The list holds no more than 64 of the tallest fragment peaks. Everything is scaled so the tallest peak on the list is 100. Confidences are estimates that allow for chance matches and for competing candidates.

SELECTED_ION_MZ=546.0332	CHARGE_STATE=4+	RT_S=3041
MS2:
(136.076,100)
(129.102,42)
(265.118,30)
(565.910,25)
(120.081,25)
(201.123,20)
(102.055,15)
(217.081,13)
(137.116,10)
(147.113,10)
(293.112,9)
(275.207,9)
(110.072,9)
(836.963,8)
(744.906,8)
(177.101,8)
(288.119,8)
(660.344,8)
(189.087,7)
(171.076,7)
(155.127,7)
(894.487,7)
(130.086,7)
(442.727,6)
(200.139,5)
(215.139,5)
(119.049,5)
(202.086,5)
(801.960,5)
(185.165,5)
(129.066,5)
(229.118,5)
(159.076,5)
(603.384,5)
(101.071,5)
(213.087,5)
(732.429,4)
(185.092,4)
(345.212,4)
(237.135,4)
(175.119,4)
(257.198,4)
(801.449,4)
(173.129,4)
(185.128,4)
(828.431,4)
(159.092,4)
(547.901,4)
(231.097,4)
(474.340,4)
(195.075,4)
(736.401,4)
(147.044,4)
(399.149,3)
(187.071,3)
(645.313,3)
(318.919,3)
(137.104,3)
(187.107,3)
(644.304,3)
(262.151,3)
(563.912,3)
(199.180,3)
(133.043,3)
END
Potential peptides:
1) YETDAIQRTEELEEAKKK (99%)
PTMs: none; Formula: C93H153N25O35; Theoretical neutral mass: 2180.0961 Da; Mass error: +3.5 ppm; Intensity explained: 50%; Cleavages seen: 10 of 17; Measured neutral mass: 2180.104 Da; Order not fixed by the main ion series: Y1-E2, Q7-L12, A15-K16
Fragment annotation:
101.071,Imm-Q
102.055,Imm-E
129.102,y1-18
130.086,y1-17
136.076,Imm-Y
147.113,y1
257.198,y2-18
265.118,a2
275.207,y2
288.119,TDA internal
293.112,b2
474.340,y4
603.384,y5
732.429,y6
736.401,y12-17^2
744.906,y12^2
801.449,y13^2
836.963,y14^2
894.487,y15^2

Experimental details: The sample originates from Homo sapiens. Recorded for this sample: material: breast tumour tissue (FFPE) spiked with super-SILAC mix. Proteolytic enzyme: trypsin. How were the ions fragmented? By HCD.